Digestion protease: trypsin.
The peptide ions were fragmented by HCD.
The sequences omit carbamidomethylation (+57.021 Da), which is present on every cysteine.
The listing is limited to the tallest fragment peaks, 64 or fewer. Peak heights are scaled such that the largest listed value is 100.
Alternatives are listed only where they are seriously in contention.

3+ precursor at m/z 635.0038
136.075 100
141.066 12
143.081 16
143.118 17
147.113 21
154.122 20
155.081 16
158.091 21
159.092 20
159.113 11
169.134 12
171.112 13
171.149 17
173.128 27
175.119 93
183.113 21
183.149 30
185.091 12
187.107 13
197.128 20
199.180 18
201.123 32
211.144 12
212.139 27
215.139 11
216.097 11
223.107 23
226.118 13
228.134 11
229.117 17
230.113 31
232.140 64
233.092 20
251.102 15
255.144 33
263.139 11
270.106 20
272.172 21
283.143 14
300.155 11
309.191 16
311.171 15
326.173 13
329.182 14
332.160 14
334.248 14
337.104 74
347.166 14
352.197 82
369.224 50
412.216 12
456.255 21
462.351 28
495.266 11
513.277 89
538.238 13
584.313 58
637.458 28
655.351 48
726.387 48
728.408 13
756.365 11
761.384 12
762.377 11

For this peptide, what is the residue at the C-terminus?
Arginine, R.

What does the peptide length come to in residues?
Residue count: 19.

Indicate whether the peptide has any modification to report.
No, there is none to report.

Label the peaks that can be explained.
136.075 is imm(Y), 175.119 is y1, 513.277 is y5, 352.197 is y3-NH3, 584.313 is y6, 369.224 is y3, 726.387 is y8, 655.351 is y7, 255.144 is y2-NH3, 201.123 is internal VT, 230.113 is internal TQ, 173.128 is internal VT-CO, 223.107 is a2, 272.172 is y2, 158.091 is y1-NH3, 456.255 is y4, 183.113 is internal VT-H2O, 233.092 is b2-H2O, 229.117 is internal VE, 143.118 is internal AV-CO, 143.081 is internal AA, 251.102 is b2, 311.171 is internal VTQ-H2O, 329.182 is internal VTQ, 332.160 is b3-H2O, 171.112 is internal AV, 187.107 is internal SV, 185.091 is internal SP, 761.384 is b7-H2O, 216.097 is internal AGS, 495.266 is y5-H2O, 228.134 is internal QV, 159.113 is internal SV-CO, 300.155 is internal VEA

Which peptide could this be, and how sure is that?
YSVTQVTVEAVAAAGSPPR
Estimated probability: 99%
Alternative assignments: none

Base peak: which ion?
The signal at m/z 136.075 is annotated imm(Y): the immonium ion of tyrosine.

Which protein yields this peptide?
Cadherin-related family member 5 (CDHR5, Q9HBB8), residues 335 to 353.

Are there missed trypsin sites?
None were missed.

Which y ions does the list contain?
y1, y2, y3, y4, y5, y6, y7 and y8.